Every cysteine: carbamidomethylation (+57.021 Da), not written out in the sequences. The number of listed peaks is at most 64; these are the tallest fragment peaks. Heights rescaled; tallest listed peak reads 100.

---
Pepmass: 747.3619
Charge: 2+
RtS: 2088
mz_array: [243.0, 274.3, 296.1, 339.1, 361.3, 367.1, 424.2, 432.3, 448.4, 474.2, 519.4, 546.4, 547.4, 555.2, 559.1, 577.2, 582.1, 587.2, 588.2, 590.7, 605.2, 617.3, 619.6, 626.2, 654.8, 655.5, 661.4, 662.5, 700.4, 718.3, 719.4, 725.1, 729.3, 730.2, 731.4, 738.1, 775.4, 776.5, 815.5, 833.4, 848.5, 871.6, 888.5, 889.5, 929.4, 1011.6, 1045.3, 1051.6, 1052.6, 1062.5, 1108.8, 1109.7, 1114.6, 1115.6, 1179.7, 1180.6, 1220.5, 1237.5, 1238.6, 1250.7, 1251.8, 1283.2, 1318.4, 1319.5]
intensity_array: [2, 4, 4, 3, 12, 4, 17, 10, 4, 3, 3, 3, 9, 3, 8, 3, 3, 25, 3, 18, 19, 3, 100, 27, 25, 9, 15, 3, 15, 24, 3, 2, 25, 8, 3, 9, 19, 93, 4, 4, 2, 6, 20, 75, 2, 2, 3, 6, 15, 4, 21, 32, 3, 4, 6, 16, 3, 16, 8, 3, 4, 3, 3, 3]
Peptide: ELAAGYLN(+0.98)NDASVR [highly likely, 95%]
Modified residues: deamidation on N8; Mass error: -4.4 ppm; Bonds covered: 11 of 13; Neutral mass: 1492.709 Da; Order not shown by the fragments: E1-L2, V13-R14
Peaks accounted for: 274.3 y2; 361.3 y3; 432.3 y4; 547.4 y5; 661.4 y6; 776.5 y7; 889.5 y8; 1052.6 y9; 1109.7 y10; 1180.6 y11; 1251.8 y12; 605.2 b6; 833.4 b8; 1062.5 b10; 1220.5 b12; 871.6 y8-H2O; 546.4 y10-H2O^2; 424.2 b5-H2O; 587.2 b6-H2O; 700.4 b7-H2O; 815.5 b8-H2O; 1115.6 b11-H2O; 588.2 b6-H2O M+1; 662.5 y6 M+1

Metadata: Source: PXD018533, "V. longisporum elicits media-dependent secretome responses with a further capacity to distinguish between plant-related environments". The specimen is from Verticillium longisporum. Conditions of this sample: strain: Vl43; material: culture supernatant (exoproteome); medium: simulated xylem medium; time: 4 days in test medium after 4 days pre-culture. Protease: trypsin. For these measurements the instrument was LTQ Orbitrap Velos and fragmentation was done by CID. Fragments were measured at unit resolution, so match them within 0.5 m/z.